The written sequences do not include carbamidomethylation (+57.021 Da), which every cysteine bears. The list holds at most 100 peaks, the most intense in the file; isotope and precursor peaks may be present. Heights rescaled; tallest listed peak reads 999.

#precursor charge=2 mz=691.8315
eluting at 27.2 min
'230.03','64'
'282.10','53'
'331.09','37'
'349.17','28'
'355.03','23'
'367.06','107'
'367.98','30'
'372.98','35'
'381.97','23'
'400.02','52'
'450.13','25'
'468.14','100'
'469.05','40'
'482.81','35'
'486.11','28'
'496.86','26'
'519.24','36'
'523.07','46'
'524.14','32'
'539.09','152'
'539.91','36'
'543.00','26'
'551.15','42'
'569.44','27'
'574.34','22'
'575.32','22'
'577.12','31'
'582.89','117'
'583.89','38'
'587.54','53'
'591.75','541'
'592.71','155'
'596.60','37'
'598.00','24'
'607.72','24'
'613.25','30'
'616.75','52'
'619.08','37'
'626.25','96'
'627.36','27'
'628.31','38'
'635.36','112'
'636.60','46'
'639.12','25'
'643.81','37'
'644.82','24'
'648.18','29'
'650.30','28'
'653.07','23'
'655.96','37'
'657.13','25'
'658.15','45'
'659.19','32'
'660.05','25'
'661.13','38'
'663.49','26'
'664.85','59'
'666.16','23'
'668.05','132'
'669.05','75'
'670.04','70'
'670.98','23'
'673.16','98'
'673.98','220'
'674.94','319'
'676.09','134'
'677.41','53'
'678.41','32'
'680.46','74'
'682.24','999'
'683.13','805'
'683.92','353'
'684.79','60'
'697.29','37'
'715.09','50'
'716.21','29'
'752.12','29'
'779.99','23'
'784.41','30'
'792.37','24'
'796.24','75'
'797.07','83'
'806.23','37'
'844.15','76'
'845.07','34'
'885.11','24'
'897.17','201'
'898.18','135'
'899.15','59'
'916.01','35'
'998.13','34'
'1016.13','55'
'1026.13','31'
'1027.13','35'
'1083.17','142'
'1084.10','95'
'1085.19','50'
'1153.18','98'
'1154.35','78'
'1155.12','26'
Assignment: ISVGETQEATHPN [very strong]
Modifications: none
Formula: C57H91N17O23
Calculated monoisotopic mass: 1381.6474 Da
Precursor error: +0.8 ppm
Termini: one end was not made by the enzyme
Residues the ladder does not order: A9-T10, P12-N13
Interpreted peaks: 591.75 y11++ | 897.17 y8 | 539.09 y5 | 1083.17 y10 | 668.05 y6 | 635.36 y12++ | 367.06 y3 | 468.14 y4 or b5-H2O | 1153.18 b11 | 626.25 y12-H2O++ or b12++ | 1084.10 y10 isotope | 1154.35 b11 isotope | 844.15 b8 | 669.05 y6 isotope | 796.24 y7 | 230.03 y2 | 1016.13 b10 | 282.10 b3-H2O | 715.09 b7 | 539.91 y5 isotope | 845.07 b8 isotope | 1026.13 y9 | 367.98 y3 isotope | 716.21 b7 isotope | 486.11 b5

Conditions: Digestion enzyme: trypsin. These are CID spectra. Fragment tolerance: 0.5 m/z.